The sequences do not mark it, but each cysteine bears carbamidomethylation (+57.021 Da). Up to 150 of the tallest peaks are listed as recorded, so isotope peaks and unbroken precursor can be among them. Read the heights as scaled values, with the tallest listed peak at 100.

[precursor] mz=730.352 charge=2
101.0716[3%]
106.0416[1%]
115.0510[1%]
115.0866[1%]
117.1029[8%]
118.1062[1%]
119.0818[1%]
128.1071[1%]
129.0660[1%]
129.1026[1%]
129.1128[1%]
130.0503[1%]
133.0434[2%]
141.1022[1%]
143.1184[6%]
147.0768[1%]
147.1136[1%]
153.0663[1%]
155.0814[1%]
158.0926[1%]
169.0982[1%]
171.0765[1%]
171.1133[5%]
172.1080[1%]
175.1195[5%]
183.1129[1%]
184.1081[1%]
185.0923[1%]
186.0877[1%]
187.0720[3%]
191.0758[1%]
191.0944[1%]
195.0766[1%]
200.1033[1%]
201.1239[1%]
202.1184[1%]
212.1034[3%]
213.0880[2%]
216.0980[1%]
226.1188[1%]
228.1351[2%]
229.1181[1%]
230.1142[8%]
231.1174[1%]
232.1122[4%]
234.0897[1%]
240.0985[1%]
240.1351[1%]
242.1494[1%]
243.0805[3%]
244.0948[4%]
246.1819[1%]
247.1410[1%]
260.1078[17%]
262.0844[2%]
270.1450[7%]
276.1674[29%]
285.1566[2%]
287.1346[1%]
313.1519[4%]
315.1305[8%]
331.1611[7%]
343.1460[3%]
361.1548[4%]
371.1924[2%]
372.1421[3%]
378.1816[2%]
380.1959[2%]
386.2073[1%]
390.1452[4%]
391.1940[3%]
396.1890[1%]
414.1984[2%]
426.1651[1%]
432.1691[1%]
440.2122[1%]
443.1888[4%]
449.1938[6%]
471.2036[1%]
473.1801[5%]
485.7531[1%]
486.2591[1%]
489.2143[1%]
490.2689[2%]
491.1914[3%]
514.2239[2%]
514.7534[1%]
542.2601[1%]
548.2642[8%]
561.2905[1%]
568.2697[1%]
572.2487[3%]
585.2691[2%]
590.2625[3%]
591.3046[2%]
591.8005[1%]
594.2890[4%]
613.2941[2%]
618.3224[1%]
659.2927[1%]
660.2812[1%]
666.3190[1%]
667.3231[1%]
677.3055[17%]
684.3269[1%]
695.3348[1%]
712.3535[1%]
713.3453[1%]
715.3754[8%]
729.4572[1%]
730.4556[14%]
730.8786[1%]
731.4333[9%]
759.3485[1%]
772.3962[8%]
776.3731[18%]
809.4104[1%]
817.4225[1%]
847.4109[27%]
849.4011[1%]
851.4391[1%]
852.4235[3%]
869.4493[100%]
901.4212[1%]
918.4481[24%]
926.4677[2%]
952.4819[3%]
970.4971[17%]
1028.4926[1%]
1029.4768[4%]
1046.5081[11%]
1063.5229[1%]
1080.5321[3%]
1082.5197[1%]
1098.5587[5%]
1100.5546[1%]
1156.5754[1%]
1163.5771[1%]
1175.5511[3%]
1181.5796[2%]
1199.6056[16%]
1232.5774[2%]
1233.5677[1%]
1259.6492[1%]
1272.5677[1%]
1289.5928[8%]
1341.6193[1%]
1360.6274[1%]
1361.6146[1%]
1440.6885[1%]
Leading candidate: VAGGEQAAVEVCNR
Chance of being right: 0.99
Modified residues: only the fixed ones
Theoretical neutral mass: 1458.6885 Da
Backbone bonds with an ion: 12 of 13
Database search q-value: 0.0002
Order not shown by the fragments: C12-N13
Fragment assignments: imm Q 101.07 | imm R 129.11 | imm C(cam) 133.04 | a2+ 143.12 | y1-NH3+ 158.09 | b2+ 171.11 | y1+ 175.12 | int AGG 186.09 | b3+ 228.14 | int AAV 242.15 | int GGE 244.09 | b4+ 285.16 | int GEQ 315.13 | int AAVE 371.19 | a5+ 386.21 | b5-H2O+ 396.19 | b5+ 414.20 | y3-NH3+ 432.17 | y3+ 449.19 | y9-H2O++ 514.75 | b6+ 542.26 | y4+ 548.26 | b7+ 613.29 | y5-H2O+ 659.29 | y5-NH3+ 660.28 | b8-H2O+ 666.32 | y5+ 677.31 | b8+ 684.33 | y6-NH3+ 759.35 | y6+ 776.37 | y7+ 847.41 | y8-NH3+ 901.42 | y8+ 918.45 | y9-H2O+ 1028.49 | y9-NH3+ 1029.48 | y9+ 1046.51 | y10+ 1175.55 | y11+ 1232.58 | y12-NH3+ 1272.57 | y12+ 1289.59 | y13+ 1360.63

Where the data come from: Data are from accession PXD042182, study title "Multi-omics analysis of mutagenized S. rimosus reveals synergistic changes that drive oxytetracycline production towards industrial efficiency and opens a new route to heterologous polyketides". The specimen is from Streptomyces rimosus subsp. rimosus. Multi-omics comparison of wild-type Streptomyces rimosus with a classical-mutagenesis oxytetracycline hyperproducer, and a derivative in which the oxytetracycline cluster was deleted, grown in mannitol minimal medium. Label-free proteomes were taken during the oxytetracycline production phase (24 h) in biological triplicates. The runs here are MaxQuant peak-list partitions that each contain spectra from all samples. Experimental condition: material: cells. Digestion enzyme: trypsin. Recorded on Q Exactive HF. The peak lists were processed by MaxQuant, which moves fragments of known charge to their 1+ m/z.